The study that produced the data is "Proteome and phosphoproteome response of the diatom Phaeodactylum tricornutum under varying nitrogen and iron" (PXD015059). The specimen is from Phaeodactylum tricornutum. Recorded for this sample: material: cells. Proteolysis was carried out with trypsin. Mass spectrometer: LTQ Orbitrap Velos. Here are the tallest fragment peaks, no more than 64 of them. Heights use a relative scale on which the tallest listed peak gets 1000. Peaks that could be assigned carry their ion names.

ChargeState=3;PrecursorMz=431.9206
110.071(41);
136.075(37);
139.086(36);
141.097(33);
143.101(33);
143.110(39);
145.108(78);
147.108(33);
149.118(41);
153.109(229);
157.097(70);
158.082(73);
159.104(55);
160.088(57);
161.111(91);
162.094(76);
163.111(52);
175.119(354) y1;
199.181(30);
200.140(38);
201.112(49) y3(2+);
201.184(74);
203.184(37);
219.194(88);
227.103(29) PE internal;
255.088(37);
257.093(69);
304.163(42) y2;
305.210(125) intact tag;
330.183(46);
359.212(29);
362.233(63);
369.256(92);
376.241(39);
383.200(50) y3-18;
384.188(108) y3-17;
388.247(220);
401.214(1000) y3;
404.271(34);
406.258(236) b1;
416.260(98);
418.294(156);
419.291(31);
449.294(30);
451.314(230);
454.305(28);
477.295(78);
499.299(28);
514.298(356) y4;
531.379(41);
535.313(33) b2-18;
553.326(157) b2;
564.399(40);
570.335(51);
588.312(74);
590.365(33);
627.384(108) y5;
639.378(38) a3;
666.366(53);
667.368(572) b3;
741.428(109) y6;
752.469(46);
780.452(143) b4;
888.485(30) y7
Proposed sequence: (+304.21)-TFNIIPER
Confidence in the match: almost certain
Modified residues: an iTRAQ 8-plex tag on the N-terminus; Monoisotopic mass: 1292.7395 Da; Protein: Fungal lipase-like domain-containing protein (PTTT1_LOCUS45453, A0A8J9XBH8); Species: Phaeodactylum tricornutum